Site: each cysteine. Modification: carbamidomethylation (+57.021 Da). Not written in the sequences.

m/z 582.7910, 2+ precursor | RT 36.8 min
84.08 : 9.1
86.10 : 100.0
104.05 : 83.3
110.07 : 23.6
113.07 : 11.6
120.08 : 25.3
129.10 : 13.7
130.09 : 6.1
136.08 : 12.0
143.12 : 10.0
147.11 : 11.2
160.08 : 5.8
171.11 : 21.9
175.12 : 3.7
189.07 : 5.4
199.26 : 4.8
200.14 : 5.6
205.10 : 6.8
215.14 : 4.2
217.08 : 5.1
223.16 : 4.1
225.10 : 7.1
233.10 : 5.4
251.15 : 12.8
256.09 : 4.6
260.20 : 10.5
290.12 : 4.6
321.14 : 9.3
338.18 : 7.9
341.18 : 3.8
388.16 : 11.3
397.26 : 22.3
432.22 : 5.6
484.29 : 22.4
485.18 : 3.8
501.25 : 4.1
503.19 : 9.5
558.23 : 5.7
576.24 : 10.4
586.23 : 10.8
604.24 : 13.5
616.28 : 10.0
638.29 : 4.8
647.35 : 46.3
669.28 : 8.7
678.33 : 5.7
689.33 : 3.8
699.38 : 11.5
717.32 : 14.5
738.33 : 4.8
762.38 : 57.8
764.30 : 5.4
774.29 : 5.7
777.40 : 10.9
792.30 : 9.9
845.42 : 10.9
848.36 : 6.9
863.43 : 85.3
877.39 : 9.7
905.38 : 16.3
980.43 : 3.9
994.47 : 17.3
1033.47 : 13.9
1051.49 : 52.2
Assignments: 147.11 [y1 +K], 260.20 [y2 +L], 397.26 [y3 +H], 484.29 [y4 +S], 647.35 [y5 +Y], 762.38 [y6 +D], 863.43 [y7 +T], 432.22 [y7 2+], 994.47 [y8 +M], 1051.49 [y9 +G], 171.11 [b2 +LG], 905.38 [b8], 129.10 [y1-H2O], 130.09 [y1-NH3], 845.42 [y7-H2O], 1033.47 [y9-H2O], 143.12 [a2], 877.39 [a8], 189.07 [int. GM], 205.10 [int. MT-CO], 217.08 [int. TD], 223.16 [int. HL-CO], 225.10 [int. SH], 233.10 [int. MT], 251.15 [int. HL], 290.12 [int. GMT], 338.18 [int. SHL], 388.16 [int. YSH], 501.25 [int. YSHL], 503.19 [int. DYSH], 84.08 [Imm-K-NH3], 86.10 [Imm-L/I], 104.05 [Imm-M], 110.07 [Imm-H], 136.08 [Imm-Y]
Possible identities:
* LGMTDYSHLK 99%
Modified residues: none
Elemental formula: C51H81N13O16S
Calculated mass: 1163.5645 Da
Intensity explained: 76%
Bonds covered: 9 of 9
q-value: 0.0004
Order not shown by the fragments: none

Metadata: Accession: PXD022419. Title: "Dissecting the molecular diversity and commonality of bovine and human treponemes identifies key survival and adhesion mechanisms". Sample conditions: organism: Treponema phagedenis; material: cell pellet. For digestion, trypsin was used. Instrument for these spectra: Q Exactive.